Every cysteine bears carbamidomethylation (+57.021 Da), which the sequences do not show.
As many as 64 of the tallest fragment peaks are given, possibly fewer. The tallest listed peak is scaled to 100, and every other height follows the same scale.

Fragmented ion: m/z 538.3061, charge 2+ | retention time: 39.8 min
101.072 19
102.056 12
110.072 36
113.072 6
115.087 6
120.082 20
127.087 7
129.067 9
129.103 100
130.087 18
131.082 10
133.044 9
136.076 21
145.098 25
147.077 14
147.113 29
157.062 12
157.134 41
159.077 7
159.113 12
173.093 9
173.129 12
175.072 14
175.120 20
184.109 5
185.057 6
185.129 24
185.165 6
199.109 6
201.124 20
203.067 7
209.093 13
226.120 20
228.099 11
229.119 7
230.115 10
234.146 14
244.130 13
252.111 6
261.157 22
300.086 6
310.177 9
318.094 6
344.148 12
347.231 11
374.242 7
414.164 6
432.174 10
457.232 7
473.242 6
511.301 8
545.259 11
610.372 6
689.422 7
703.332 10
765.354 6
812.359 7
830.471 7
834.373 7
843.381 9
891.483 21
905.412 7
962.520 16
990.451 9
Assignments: y_1 (147.113), y_2 (234.146), y_3 (347.231), y_6 (689.422), y_8 (891.483), y_9 (962.520), b_2 (185.129), y_1-H2O (129.103), y_1-NH3 (130.087), a_2 (157.134), internal-SDTQ (432.174), immonium Q (101.072)
Peptide: IASDTQIISK
Probability correct: 0.99
Elemental formula: C46H82N12O17
Precursor mass error: +5.2 ppm
Explained intensity: 36%
Backbone bonds with an ion: 6 of 9
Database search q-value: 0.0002
Measured neutral mass: 1074.598 Da
Residues whose order the peaks leave open: S3-D4, T5-I7

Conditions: The origin of the sample is Candida albicans. Conditions of this sample: material: isolated mitochondria; extract: FASP trypsin digest. The enzyme used for digestion was trypsin. Instrument used: LTQ Orbitrap Elite. Fragmentation used: HCD.